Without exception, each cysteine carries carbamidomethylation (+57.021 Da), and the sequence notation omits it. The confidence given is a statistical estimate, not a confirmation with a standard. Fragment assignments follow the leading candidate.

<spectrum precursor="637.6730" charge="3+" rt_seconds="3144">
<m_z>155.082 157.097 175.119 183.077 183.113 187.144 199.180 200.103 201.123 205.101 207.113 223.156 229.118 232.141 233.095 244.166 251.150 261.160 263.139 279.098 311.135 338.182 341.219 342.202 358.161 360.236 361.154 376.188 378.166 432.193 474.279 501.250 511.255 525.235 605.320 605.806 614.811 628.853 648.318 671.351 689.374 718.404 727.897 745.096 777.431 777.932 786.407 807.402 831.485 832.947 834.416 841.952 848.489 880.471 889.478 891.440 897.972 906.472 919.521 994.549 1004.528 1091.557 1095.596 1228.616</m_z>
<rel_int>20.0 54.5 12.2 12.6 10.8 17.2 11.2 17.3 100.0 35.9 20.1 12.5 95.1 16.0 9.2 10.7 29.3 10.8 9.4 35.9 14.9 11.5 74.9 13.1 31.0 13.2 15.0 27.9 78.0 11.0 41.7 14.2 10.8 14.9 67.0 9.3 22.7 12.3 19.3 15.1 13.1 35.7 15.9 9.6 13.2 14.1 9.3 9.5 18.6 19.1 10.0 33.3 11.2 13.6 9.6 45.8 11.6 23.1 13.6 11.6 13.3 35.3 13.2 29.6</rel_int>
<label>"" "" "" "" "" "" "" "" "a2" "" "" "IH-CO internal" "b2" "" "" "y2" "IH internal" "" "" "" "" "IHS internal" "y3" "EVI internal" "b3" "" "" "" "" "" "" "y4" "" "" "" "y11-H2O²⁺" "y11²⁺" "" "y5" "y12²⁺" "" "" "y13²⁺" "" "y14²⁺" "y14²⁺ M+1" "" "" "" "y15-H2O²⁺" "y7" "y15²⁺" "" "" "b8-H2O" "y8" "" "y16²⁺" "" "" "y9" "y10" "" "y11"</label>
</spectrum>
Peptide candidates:
* VEEVIIHSIGSVFCPPK, near certain, 99%
Modifications: only the fixed ones | Matched intensity: 48% | Precursor neutral mass: 1909.997 Da | Residues whose order the peaks leave open: S11-V12, P16-K17

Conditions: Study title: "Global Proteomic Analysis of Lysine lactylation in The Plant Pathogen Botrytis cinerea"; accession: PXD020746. Recorded for this sample: organism: Botrytis cinerea; strain: B05.10; material: mycelium; genotype: wild type; medium: YEPD; extract: anti-lactyllysine enriched tryptic peptides. Proteolysis: trypsin. Note that the data were acquired on Q Exactive HF with HCD fragmentation.